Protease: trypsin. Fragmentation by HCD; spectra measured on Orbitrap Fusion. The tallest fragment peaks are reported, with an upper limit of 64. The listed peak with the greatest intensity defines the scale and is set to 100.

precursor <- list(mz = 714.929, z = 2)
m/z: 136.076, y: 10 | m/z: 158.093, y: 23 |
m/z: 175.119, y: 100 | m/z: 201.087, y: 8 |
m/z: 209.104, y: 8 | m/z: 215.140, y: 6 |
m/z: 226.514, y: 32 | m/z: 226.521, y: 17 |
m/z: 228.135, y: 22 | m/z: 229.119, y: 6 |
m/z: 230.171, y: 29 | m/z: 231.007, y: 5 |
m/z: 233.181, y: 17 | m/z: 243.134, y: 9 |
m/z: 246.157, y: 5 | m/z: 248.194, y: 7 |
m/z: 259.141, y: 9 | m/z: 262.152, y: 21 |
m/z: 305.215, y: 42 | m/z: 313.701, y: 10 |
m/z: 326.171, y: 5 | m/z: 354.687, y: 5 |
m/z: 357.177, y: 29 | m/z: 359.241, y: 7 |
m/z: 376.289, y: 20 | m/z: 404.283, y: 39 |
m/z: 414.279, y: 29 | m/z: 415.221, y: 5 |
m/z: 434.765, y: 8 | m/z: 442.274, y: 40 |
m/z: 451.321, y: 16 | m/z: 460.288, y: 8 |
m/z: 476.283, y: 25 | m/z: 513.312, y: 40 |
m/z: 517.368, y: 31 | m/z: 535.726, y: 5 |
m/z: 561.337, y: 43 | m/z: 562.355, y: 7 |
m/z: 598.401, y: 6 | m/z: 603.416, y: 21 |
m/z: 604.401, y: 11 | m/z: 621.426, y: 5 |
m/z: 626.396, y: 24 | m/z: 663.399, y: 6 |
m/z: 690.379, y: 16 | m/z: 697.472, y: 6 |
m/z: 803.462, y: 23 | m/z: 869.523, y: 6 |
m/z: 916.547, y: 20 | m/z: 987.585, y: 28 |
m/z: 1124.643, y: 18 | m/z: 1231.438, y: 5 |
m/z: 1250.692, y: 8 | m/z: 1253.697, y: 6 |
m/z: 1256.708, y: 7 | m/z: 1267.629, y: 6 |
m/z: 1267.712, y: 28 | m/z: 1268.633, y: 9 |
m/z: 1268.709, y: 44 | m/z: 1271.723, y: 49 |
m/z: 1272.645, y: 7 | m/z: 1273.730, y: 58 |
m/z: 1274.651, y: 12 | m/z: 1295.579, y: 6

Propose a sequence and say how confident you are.
* [TMTpro]-HALLETALTR (99%)

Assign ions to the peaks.
158.09: y1-NH3; 175.12: y1; 259.14: y2-NH3; 305.22: cleaved tag; 414.28: a1; 415.22: LETA internal; 434.77: b5(2+); 442.27: b1; 460.29: y4; 476.28: b6-H2O(2+); 513.31: b2; 561.34: y5; 598.40: a3; 626.40: b3; 690.38: y6; 803.46: y7; 916.55: y8; 987.59: y9

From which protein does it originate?
Sideroflexin-5 (Sfxn5, Q8CFD0), residues 249 to 258.

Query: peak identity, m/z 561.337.
The ion y5 gives the peak at m/z 561.337; it corresponds to the last 5 residues (TALTR), charge 1+.

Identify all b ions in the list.
b1, b2, b3 and b5.

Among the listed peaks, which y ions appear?
y1, y4, y5, y6, y7, y8 and y9.